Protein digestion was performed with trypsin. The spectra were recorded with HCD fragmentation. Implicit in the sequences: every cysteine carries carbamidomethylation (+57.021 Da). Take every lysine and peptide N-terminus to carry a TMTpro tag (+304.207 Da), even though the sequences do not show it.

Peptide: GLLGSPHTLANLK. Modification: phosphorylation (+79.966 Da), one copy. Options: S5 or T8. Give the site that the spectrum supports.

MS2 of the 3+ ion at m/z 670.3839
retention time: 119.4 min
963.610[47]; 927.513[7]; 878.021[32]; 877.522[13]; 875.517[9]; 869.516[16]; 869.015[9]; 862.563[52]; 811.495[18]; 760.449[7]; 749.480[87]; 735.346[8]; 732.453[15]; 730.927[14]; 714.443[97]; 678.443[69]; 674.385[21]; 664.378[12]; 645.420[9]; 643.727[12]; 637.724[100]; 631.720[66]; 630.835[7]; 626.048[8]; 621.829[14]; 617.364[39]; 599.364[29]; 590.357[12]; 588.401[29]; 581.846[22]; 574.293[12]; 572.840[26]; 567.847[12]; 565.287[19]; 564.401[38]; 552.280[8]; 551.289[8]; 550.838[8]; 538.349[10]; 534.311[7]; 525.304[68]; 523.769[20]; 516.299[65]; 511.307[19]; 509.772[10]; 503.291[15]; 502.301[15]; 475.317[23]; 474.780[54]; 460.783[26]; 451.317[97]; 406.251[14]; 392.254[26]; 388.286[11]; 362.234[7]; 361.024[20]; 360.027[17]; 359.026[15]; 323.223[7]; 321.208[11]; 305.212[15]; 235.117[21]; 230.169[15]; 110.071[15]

The site turns out to be S5: GLLGS[+79.9663]PHTLANLK. S5, not T8, is consistent with b_7++ at 523.769, y_8++ at 599.364 and y_6+ at 963.610.

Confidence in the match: 99%
Marked peaks: y_1+ (451.317) | y_2+ (564.401) | y_3+ (678.443) | y_4+ (749.480) | y_5+ (862.563) | y_6+ (963.610) | y_7++ (550.838) | y_8++ (599.364) | b_1+ (362.234) | b_2+ (475.317) | b_3+ (588.401) | b_4+ (645.420) | b_7++ (523.769) | b_8++ (574.293) | b_9++ (630.835) | y_4-NH3+ (732.453) | y_8-H2O++ (590.357) | b_5-H3PO4+ (714.443) | b_6-H3PO4+ (811.495) | b_7-H3PO4++ (474.780) | b_8-H3PO4++ (525.304) | b_8-H2O++ (565.287) | b_9-H3PO4++ (581.846) | b_9-H2O++ (621.829) | b_10-H3PO4++ (617.364) | b_11-H3PO4++ (674.385) | b_12-H3PO4++ (730.927) | precursor-H3PO4+++ (637.724) | precursor-H2O+++ (664.378) | internal PH (235.117) | imm H (110.071) | cleaved tag (305.212)